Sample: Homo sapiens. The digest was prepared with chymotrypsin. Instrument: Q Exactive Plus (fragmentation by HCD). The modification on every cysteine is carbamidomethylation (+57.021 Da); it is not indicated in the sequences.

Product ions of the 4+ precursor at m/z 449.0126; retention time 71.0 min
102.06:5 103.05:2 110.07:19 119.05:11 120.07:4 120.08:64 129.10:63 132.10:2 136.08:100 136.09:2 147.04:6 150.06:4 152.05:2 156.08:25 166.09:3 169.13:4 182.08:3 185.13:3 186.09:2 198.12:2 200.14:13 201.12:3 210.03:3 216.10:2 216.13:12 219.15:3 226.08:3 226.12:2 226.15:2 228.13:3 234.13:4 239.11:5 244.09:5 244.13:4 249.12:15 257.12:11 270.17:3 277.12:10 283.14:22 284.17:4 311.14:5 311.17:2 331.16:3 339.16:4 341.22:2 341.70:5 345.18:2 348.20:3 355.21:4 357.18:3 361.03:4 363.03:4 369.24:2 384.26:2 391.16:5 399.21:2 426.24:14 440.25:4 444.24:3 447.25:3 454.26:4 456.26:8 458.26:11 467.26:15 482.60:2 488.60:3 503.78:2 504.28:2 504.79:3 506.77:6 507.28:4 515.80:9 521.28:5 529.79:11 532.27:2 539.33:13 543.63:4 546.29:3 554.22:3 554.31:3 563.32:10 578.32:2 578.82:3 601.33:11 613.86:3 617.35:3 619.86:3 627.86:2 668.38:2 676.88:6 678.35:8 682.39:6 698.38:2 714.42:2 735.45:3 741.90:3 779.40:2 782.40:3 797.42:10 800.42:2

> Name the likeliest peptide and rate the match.
1) KDTLPKEVFPVLAAKH 99%

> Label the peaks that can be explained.
immonium F at 120.08 | y1 at 156.08 | immonium H at 110.07 | y4 at 426.24 | y5 at 539.33 | a2 at 216.13 | b4 at 458.26 | b9^2 at 529.79 | internal PKEVF at 601.33 | b8^2 at 456.26 | b9-NH3^2 at 521.28 | immonium E at 102.06 | y2 at 284.17 | y3 at 355.21 | b2 at 244.13 | b4-H2O at 440.25 | y5^2 at 270.17 | y7 at 735.45 | y11^2 at 619.86 | b10^2 at 578.32 | internal KEVF at 504.28 | b11^2 at 627.86 | b3 at 345.18 | internal PKEVFP at 698.38 | y12^2 at 668.38 | b2-H2O at 226.12 | internal LAAK at 384.26